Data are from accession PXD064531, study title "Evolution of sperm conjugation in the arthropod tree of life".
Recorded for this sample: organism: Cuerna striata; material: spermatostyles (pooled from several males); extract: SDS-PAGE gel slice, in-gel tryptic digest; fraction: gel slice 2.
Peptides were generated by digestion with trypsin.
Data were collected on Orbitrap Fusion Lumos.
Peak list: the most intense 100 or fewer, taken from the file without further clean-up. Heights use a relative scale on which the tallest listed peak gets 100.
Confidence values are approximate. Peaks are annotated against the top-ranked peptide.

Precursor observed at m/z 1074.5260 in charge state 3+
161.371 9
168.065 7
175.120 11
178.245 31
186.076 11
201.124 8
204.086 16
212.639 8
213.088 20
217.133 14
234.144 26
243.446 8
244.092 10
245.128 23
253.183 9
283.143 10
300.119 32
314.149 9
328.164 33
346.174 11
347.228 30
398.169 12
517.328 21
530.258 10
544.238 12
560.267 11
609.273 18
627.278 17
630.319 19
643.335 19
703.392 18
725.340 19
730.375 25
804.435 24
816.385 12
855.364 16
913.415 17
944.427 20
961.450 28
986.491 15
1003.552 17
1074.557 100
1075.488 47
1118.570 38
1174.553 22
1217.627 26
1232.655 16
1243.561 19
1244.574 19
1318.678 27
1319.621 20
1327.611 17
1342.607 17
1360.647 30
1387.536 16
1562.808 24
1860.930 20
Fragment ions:
ion	m/z
y2 +SK	234.144
y3 +L	347.228
y5 +AV	517.328
y7 +AD	703.392
y8 +T	804.435
y10 +QA	1003.552
y11 +D	1118.570
y12 +V	1217.627
y13 +T	1318.678
y15 +PF	1562.808
b6	530.258
b7 +L	643.335
b8 +S	730.375
b10 +C(cam)A	961.450
b12 +NV	1174.553
b14 +SV	1360.647
b10-NH3	944.427
b13-H2O	1243.561
internal LS	201.124
internal PD	213.088
internal PF-CO	217.133
internal DQ	244.092
internal PF	245.128
internal PDS	300.119
internal PFT-H2O	328.164
internal PFT	346.174
internal PDSPF	544.238
internal PFTVD	560.267
b13-H2O 13C	1244.574
ID: KTDAGGLSC(cam)ANVSVPDSPFTVDQATADAVLSK
Est. probability: 99%
Mods: carbamidomethylation on C9; Monoisotopic mass: 3220.5558 Da; Bond coverage: 16 of 31; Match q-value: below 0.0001; Precursor neutral mass: 3220.556 Da